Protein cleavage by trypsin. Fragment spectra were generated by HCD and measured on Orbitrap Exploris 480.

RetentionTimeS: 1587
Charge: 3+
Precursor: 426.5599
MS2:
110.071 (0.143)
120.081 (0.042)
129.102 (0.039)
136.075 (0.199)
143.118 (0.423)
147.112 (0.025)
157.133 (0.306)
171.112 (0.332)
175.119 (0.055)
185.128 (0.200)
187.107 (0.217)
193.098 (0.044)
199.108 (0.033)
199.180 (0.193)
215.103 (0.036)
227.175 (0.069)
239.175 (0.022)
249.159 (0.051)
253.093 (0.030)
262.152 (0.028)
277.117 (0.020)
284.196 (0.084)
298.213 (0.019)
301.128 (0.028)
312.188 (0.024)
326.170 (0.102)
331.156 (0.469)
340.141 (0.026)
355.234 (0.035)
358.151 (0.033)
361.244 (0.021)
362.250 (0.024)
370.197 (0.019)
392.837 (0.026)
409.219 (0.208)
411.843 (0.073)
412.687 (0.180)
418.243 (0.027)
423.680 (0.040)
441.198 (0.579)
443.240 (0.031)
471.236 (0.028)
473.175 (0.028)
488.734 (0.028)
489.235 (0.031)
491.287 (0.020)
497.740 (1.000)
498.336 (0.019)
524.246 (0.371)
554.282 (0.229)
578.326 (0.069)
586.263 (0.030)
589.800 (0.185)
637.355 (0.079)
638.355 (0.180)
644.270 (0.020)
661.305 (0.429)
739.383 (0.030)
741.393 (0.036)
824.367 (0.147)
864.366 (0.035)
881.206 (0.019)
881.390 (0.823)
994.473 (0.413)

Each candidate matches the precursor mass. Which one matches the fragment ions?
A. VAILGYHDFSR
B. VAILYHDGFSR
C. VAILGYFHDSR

A: VAILGYHDFSR. How many b and y ions match? 16 for A, 11 for B and 14 for C.

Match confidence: high, 99%
Assigned peaks: 110.071 imm H; 120.081 imm F; 136.075 imm Y; 143.118 a2; 157.133 internal-AI-CO; 171.112 b2; 175.119 y1; 185.128 internal-AI; 199.180 internal-IL-CO; 227.175 internal-IL; 253.093 internal-HD; 262.152 y2; 284.196 b3; 298.213 internal-AIL; 301.128 internal-YH; 331.156 y5++; 355.234 internal-AILG; 358.151 internal-GYH; 409.219 y3; 412.687 y6++; 441.198 y7++; 471.236 internal-LGYH; 473.175 internal-GYHD; 488.734 y8-H2O++; 489.235 y8-H2O++ isotope; 497.740 y8++; 524.246 y4; 554.282 y9++; 589.800 y10++; 661.305 y5; 824.367 y6; 864.366 y7-NH3; 881.390 y7; 994.473 y8